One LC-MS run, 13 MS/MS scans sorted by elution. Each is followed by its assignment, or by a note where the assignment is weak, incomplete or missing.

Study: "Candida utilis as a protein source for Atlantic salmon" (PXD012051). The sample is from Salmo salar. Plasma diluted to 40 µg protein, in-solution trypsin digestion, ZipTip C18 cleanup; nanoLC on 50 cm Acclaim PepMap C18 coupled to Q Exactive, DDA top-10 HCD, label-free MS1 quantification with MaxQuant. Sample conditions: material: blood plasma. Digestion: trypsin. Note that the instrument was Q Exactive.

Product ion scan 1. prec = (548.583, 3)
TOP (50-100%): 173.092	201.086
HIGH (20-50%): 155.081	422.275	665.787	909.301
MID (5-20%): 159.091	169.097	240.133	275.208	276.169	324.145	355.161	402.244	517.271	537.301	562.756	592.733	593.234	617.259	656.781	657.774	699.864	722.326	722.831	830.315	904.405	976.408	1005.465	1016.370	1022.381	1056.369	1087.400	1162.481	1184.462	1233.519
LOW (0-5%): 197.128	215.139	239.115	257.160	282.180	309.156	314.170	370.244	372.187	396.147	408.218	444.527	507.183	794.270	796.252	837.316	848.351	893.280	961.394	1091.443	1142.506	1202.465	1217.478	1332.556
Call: AELPAADQC(+57.02)EDFKK, carrying a sodium ion in place of a proton (+21.982 Da) at an undetermined site
Confidence in the match: 90%
Marked peaks: 169.097 internal-PA | 173.092 a2 | 201.086 b2 | 240.133 internal-PAA | 275.208 y2 | 276.169 internal-FK | 282.180 internal-LPA | 314.170 b3 | 355.161 internal-PAAD | 422.275 y3 | 537.301 y4 | 617.259 y10++ | 656.781 y11-H2O++ | 665.787 y11++ | 722.326 y12++ | 722.831 y12++ isotope | 848.351 y6 | 976.408 y7 | 1091.443 y8 | 1162.481 y9 | 1233.519 y10

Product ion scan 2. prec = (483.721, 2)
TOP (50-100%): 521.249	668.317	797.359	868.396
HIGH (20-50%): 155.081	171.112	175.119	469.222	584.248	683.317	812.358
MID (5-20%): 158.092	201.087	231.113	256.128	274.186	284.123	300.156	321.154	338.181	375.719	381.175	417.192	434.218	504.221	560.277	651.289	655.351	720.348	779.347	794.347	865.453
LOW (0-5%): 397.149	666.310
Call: GPEVDMYR
Confidence in the match: 99%
Marked peaks: 155.081 b2 | 158.092 y1-NH3 | 175.119 y1 | 256.128 a3 | 284.123 b3 | 321.154 y2-NH3 | 338.181 y2 | 469.222 y3 | 584.248 y4 | 683.317 y5 | 794.347 y6-H2O | 812.358 y6

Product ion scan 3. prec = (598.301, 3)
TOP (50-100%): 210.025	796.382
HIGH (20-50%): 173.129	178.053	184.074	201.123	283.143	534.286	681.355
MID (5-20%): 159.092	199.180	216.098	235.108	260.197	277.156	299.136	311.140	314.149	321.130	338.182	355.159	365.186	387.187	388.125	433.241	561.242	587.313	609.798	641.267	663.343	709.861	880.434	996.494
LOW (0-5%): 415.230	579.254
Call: FYLSEGVTVDFTNTAK selected as M+1
Confidence in the match: 90%
Marked peaks: 201.123 y2-NH3 | 216.098 internal-TN | 277.156 internal-YL | 283.143 a2 | 311.140 b2 | 387.187 internal-LSEG | 415.230 y4-H2O | 433.241 y4 | 534.286 y5 | 663.343 y6-H2O | 681.355 y6 | 796.382 b7 | 996.494 b9

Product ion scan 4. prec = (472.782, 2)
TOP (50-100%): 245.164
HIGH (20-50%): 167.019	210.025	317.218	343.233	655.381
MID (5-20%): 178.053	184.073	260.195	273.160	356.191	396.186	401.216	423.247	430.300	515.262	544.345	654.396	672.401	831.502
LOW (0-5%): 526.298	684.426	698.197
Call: (+26.02)-VFQNLGLK
Confidence in the match: 80%
Marked peaks: 245.164 a2 | 260.195 y2 | 273.160 b2 | 317.218 y3 | 356.191 internal-QNL | 401.216 b3 | 430.300 y4 | 515.262 b4 | 544.345 y5 | 655.381 y6-NH3 | 672.401 y6

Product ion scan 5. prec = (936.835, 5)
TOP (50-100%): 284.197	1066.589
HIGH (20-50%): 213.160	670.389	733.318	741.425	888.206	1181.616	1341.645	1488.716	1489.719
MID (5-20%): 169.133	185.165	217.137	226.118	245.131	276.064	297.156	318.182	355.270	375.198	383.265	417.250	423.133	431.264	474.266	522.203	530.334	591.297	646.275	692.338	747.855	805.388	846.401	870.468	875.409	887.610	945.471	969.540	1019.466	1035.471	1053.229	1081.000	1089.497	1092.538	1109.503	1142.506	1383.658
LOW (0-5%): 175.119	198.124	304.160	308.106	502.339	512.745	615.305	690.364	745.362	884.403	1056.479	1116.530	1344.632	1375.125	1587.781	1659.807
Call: IMPQASFDQLHM(+15.99)VSETVHDVLHAC(+57.02)C(+57.02)KDEPGHFVLPC(+57.02)AEEK selected as M+2
Confidence in the match: 45%
Marked peaks: 217.137 a2 | 245.131 b2 | 615.305 y10++ | 692.338 y12++ | 733.318 y6 | 747.855 y13-H2O++ | 846.401 y7 | 887.610 y38^5 | 945.471 y8 | 1092.538 y9 | 1142.506 y19++ | 1383.658 y12

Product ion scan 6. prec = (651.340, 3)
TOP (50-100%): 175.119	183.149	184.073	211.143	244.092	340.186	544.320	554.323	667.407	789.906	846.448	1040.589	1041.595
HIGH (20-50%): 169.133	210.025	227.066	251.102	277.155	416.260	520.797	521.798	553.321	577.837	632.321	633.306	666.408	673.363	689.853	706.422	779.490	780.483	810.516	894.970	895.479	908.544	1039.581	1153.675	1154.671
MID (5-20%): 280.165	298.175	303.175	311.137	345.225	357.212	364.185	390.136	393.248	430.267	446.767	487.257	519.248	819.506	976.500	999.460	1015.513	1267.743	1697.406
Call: YPLSLLIDNDLEAQVAR, carrying a sodium ion in place of a proton (+21.982 Da) at an undetermined site
Confidence in the match: 90%
Marked peaks: 175.119 y1 | 280.165 internal-PLS-H2O | 298.175 internal-PLS | 345.225 y3 | 364.185 internal-LID(+21.98) | 544.320 y5 | 633.306 y11++ | 673.363 y6 | 689.853 y12++ | 789.906 y14++ | 846.448 y15++ | 894.970 y16++ | 895.479 y16++ isotope | 976.500 parent++ | 1015.513 y9

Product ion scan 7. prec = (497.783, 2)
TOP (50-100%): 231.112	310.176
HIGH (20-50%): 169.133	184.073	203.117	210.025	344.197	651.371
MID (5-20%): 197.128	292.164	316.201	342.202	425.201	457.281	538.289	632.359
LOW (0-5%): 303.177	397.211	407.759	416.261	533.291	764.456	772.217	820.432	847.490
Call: (+26.02)-FGILLDYK
Confidence in the match: 75%
Marked peaks: 203.117 a2 | 231.112 b2 | 292.164 y2-H2O | 310.176 y2 | 316.201 a3 | 342.202 internal-LLD | 344.197 b3 | 425.201 y3 | 457.281 b4 | 538.289 y4 | 651.371 y5 | 764.456 y6

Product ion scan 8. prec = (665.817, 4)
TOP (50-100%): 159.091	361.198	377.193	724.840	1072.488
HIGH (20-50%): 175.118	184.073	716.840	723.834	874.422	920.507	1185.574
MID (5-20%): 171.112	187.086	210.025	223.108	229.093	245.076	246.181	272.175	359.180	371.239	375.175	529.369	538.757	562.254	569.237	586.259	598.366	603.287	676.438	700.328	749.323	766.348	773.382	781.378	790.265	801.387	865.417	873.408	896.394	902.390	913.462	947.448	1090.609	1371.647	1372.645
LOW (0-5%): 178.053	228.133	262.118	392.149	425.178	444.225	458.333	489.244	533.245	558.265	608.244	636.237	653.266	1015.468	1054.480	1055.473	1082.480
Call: IGGFNNYFWIGLSDRELEGDW(+15.99)R
Confidence in the match: 60%
Alternatives: IGGFNNYFW(+15.99)IGLSDRELEGDWR (5%)
The peaks do not settle the modification site.
Marked peaks (top candidate): 159.091 immonium W | 171.112 b2 | 175.118 y1 | 228.133 b3 | 262.118 internal-GGF | 359.180 y2-H2O | 377.193 y2 | 425.178 internal-NYF | 489.244 b5 | 538.757 y8++ | 586.259 b6-NH3 | 603.287 b6 | 724.840 y12++ | 749.323 b7-NH3 | 766.348 b7 | 781.378 y13++ | 865.417 y14-H2O++ | 874.422 y14++ | 896.394 b8-NH3 | 902.390 y7-H2O | 1082.480 b9-NH3

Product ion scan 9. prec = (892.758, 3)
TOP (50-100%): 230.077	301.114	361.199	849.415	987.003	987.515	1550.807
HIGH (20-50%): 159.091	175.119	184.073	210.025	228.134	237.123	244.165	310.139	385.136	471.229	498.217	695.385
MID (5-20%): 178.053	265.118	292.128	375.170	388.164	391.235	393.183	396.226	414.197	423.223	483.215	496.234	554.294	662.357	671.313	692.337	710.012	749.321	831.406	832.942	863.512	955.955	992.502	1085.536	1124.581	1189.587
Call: VQC(+57.02)VFDVSDM(+15.99)VTNDDAPLVYFPK selected as M+1
Confidence in the match: 85%
Marked peaks: 228.134 b2 | 244.165 y2 | 388.164 b3 | 391.235 y3 | 554.294 y4 | 749.321 b6 | 863.512 y7

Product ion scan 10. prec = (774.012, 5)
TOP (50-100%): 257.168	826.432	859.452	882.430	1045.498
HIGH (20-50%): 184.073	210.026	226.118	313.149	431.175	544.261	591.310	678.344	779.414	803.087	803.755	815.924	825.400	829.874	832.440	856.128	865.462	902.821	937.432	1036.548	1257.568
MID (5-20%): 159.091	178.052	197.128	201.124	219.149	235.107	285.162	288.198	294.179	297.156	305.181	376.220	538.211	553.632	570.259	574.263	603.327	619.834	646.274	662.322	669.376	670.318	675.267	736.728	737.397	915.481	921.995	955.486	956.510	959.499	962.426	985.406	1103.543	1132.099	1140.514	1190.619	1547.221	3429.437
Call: RMIVAETFKFIHNALAVEHQASVIIYGFSSQASAK selected as M+2
Confidence in the match: 70%
Alternatives: RMIVAETFKFIHN(+0.98)ALAVEHQASVIIYGFSSQASAK selected as M+1 (15%)
The extra dalton could be deamidation or an isotope peak.
Marked peaks (top candidate): 201.124 b3++ | 305.181 y3 | 376.220 y4 | 553.632 b14+++ | 591.310 y6 | 603.327 b10-H2O++ | 678.344 y7 | 736.728 b19+++ | 737.397 b12++ | 779.414 b20+++ | 803.087 b21+++ | 825.400 y8 | 882.430 y9 | 902.821 b24+++ | 921.995 b16++ | 1045.498 y10

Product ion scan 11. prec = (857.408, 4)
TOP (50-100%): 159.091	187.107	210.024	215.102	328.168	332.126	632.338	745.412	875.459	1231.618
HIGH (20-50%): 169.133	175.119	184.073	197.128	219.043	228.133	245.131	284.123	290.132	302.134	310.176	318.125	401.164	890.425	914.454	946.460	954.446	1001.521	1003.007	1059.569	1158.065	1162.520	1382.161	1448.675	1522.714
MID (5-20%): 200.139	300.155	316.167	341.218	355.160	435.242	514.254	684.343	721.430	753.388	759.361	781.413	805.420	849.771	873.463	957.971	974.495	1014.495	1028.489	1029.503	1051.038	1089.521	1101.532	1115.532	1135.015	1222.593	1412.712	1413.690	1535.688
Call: LTMWMSDVFSEAISTHAMSDIAQQIEEAKR selected as M+1
Confidence in the match: 90%
Marked peaks: 159.091 immonium W | 175.119 y1 | 197.128 b2-H2O | 284.123 internal-SDV-H2O | 300.155 internal-DIA | 302.134 internal-SDV | 328.168 b3-H2O | 514.254 b4-H2O | 632.338 y5 | 745.412 y6 | 873.463 y7 | 914.454 y16++ | 954.446 b17++ | 957.971 y17++ | 1001.521 y8 | 1014.495 y18++ | 1158.065 y21++ | 1222.593 y22-H2O++ | 1231.618 y22++ | 1382.161 y25++

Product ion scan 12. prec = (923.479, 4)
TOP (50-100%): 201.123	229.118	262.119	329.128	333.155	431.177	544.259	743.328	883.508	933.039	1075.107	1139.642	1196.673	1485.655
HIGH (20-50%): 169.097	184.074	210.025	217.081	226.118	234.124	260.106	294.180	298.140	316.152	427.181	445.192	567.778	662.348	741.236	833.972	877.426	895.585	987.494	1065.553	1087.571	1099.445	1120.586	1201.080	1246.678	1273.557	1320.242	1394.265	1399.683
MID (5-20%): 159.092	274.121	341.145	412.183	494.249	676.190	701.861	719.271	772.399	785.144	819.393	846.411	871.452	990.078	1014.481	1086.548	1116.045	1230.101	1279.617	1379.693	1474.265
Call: NFAPQDAC(+57.02)FFTLEGNLVVSLHYRDPLLNLIGR selected as M+1
Confidence in the match: 90%
Marked peaks: 234.124 a2 | 262.119 b2 | 333.155 b3 | 341.145 internal-PQD | 412.183 internal-APQD | 833.972 y14++ | 883.508 y15++ | 895.585 y8 | 933.039 y16++ | 1075.107 y19++ | 1087.571 y28+++ | 1139.642 y20++ | 1320.242 y23++

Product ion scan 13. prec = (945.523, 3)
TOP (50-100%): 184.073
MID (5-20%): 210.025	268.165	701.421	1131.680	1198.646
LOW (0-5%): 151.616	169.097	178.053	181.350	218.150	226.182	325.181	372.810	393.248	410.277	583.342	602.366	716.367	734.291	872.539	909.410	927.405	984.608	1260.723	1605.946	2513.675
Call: LGPAVFSADIQEAFQKFLAVVVSALGR selected as M+1
Confidence in the match: 90%
Marked peaks: 268.165 b3 | 602.366 y6 | 701.421 y7 | 984.608 y10 | 1131.680 y11 | 1198.646 y22++ | 1605.946 y15